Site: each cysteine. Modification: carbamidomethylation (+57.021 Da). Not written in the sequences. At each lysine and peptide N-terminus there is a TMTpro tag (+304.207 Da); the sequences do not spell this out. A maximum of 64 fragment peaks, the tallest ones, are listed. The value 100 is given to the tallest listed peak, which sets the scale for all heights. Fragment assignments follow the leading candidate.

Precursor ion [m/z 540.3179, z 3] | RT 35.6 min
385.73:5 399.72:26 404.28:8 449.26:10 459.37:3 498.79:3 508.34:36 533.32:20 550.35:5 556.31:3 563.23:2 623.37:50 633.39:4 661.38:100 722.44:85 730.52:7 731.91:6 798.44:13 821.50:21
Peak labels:
| m/z | ion |
|---|---|
| 508.34 | y2 |
| 623.37 | y3 |
| 722.44 | y4 |
| 821.50 | y5 |
| 404.28 | b1 |
| 533.32 | b2 |
| 661.38 | b3 |
| 798.44 | b4 |
| 399.72 | b4^2 |
| 449.26 | b5^2 |
| 498.79 | b6^2 |
| 556.31 | b7^2 |
| 633.39 | a3 |
First choice: VEQHVVDGK - 99%
PTMs: only the fixed ones | Formula: C59[13C]14H121N15[15N]4O21 | Calculated mass: 1617.9336 Da | Intensity explained: 93% | Backbone bonds with an ion: 7 of 8 | Protein: RNA-splicing ligase RtcB homolog (RTCB, Q9Y3I0) | Position in protein: 358-366 | Organism: Homo sapiens | Stretches of unproven order: G8-K9

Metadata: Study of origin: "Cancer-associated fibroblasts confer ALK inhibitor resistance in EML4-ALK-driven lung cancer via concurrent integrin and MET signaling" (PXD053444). Organism: Homo sapiens. Proteolysis: trypsin. Run on Q Exactive.